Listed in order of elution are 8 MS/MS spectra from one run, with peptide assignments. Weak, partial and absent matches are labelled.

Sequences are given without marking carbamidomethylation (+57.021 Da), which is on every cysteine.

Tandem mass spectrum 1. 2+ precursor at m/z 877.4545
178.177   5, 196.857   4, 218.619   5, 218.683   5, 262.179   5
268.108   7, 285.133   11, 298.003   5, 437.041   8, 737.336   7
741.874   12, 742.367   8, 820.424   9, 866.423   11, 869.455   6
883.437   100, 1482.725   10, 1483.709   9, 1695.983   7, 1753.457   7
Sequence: [+42.0106]-MAAVQVVGSWPSVQPR
Confidence: 0.40
Observed mass: 1752.894 Da
Annotation: y7 at 869.455, b14 at 1482.725

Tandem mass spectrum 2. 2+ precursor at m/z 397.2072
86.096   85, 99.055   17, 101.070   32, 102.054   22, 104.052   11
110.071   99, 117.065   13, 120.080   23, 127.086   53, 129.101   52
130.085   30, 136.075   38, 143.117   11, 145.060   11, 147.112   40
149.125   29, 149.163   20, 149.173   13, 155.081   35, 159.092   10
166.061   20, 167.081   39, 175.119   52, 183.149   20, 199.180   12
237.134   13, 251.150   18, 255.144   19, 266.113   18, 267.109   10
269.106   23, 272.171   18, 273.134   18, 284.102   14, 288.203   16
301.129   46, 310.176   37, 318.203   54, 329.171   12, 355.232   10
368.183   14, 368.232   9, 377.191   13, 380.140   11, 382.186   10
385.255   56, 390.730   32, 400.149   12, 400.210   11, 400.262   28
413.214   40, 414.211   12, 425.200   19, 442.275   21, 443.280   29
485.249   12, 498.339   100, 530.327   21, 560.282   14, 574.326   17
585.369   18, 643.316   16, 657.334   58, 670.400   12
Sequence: unknown
Observed mass: 792.400 Da

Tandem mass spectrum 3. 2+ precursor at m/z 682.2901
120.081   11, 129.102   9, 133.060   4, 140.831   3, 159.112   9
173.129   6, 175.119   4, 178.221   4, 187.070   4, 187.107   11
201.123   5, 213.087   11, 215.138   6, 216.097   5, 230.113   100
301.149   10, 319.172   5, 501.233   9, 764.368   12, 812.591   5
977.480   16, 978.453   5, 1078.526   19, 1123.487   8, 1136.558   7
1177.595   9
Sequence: unassigned
Observed mass: 1362.566 Da
Some peaks fit a peptide that may have been co-isolated: SVVTGGVQSVMGSR, charge 2, m/z 682.35; its peaks: y1 at 175.119, b2 at 187.107, y3 at 319.172, y7 at 764.368, y10 at 977.480, y11 at 1078.526, y12 at 1177.595

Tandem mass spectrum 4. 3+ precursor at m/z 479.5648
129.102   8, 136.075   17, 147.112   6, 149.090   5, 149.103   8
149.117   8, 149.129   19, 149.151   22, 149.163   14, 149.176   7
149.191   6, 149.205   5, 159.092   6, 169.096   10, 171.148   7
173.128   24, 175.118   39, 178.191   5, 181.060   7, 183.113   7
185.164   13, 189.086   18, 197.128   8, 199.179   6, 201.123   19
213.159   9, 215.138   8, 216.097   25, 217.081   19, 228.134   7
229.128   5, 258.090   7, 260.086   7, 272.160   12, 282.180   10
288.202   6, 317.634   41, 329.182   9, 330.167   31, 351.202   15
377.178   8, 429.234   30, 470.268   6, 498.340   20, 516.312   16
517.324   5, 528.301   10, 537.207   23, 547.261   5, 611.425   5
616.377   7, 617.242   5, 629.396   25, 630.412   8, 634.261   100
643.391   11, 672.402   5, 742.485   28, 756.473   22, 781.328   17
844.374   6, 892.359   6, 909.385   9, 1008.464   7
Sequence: SEIVVQFPCSDR
Confidence: 0.99
Error: -2.8 ppm
Matched intensity: 44%
Backbone bonds with an ion: 9 of 11
Observed mass: 1435.673 Da
Order not shown by the fragments: S1-E2, S10-D11
Annotation: y1 at 175.118, internal IV-28 at 185.164, a2 at 189.086, internal IV at 213.159, b2 at 217.081, internal VQ at 228.134, internal PC at 258.090, y5^2+ at 317.634, b3 at 330.167, y3 at 377.178, b4 at 429.234, b5 at 528.301, y4 at 537.207, y5 at 634.261, y6 at 781.328, y7-17 at 892.359, y7 at 909.385, y8 at 1008.464
Likely co-fragmented peptide: SQLLILDR, charge 2, m/z 479.29; its peaks: b2 at 216.097, b3 at 329.182, y4 at 516.312, y5 at 629.396, y6 at 742.485

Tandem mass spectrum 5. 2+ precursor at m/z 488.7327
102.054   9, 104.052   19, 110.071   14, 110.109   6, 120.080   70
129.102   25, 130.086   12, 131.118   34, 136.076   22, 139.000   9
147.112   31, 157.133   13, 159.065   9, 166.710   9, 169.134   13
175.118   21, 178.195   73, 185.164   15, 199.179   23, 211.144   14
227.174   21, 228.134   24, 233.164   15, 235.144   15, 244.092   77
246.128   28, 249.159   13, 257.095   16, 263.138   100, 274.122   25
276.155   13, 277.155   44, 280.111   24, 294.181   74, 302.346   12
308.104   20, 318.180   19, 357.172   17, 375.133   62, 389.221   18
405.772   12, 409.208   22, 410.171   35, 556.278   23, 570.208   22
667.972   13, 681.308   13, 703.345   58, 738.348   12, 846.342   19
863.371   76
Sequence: ICFFDFK
Confidence: 0.99
Error: -1.6 ppm
Matched intensity: 39%
Backbone bonds with an ion: 6 of 6
Observed mass: 975.451 Da
Order not shown by the fragments: none
Annotation: imm(F) at 120.080, y1-18 at 129.102, y1-17 at 130.086, y1 at 147.112, a2 at 246.128, b2 at 274.122, y2-17 at 277.155, y2 at 294.181, y3 at 409.208, internal FFD at 410.171, y4 at 556.278, y5 at 703.345, y6-17 at 846.342, y6 at 863.371

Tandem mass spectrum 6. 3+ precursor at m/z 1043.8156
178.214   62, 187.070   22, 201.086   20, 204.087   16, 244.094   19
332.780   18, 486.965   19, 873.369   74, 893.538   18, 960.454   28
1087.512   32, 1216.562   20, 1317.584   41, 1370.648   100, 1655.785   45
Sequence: GEAEQPGGSGGQGPPPAPQLTETLGFYESDR
Confidence: 0.60
Observed mass: 3128.425 Da
Annotation: b2 at 187.070, internal EA at 201.086, y7 at 873.369, y9 at 1087.512, y10 at 1216.562, y11 at 1317.584, y14 at 1655.785

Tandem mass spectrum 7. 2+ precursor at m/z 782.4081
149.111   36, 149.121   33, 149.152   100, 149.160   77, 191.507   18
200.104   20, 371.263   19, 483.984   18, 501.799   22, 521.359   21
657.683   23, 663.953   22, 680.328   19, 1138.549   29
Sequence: QAIIDMVLATEMTK
Confidence: 0.60
Observed mass: 1562.802 Da
Annotation: b2 at 200.104, y6 at 680.328, y10 at 1138.549

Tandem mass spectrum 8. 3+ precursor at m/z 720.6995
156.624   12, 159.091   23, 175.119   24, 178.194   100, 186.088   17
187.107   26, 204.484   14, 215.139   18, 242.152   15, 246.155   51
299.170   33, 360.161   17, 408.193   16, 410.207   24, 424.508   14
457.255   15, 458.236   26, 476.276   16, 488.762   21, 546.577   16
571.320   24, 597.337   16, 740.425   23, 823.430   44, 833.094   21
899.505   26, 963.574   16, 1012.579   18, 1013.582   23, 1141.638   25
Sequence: no confident match
Observed mass: 2159.077 Da

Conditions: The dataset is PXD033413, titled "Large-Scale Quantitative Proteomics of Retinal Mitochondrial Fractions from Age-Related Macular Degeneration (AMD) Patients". The origin of the sample is Homo sapiens. Sample details: material: retinal pigment epithelium, organelle-enriched fraction; clinical group: no AMD (Minnesota Grading System stage 1). Protease used: trypsin. For these measurements the instrument was Orbitrap Fusion Lumos.